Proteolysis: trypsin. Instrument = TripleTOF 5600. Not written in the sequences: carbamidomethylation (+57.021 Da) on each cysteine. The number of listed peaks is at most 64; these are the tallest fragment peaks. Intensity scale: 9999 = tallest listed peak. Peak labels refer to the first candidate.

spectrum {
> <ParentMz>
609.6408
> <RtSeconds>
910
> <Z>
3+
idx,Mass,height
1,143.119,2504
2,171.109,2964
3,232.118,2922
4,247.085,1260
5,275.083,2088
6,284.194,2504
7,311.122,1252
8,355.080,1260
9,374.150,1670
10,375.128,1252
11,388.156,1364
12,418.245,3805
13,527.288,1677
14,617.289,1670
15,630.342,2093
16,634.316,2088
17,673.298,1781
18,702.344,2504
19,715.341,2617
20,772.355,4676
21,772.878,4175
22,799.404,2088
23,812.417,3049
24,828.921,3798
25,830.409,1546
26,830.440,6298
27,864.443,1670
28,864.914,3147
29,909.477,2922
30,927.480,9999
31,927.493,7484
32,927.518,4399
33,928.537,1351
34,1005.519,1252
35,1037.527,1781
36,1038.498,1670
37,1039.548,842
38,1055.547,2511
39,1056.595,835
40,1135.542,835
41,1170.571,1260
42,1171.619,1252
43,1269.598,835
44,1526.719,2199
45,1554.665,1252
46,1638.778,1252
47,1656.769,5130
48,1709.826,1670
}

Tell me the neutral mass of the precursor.
In daltons, 1825.901, from (m/z − 1.00728) × 3.

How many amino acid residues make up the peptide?
Number of residues: 16.

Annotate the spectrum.
418.245 [y3 +RDK]; 634.316 [y5 +TD]; 830.440 [y7 +PV]; 927.493 [y8 +P]; 1055.547 [y9 +Q]; 1170.571 [y10 +D]; 715.341 [y12 2+ +CV]; 1656.769 [y14 +IN]; 171.109 [b2 +VA]; 284.194 [b3 +I]; 772.355 [b7]; 617.289 [y5-NH3]; 812.417 [y7-H2O]; 909.477 [y8-H2O]; 1037.527 [y9-H2O]; 1526.719 [y13-NH3]; 1638.778 [y14-H2O]; 1709.826 [y15-H2O]; 143.119 [a2]; 247.085 [internal NC-CO]; 275.083 [internal NC]; 374.150 [internal NCV]

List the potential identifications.
#1 VAINCVDQPPVTDRDK - 99%

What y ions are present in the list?
y3, y5, y7, y8, y9, y10, y12 and y14.

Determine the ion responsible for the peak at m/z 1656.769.
What appears at m/z 1656.769 is y14, namely the last 14 residues (INCVDQPPVTDRDK), charge 1+.

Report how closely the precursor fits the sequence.
The theoretical m/z is 609.6404, which gives an error of +0.7 ppm.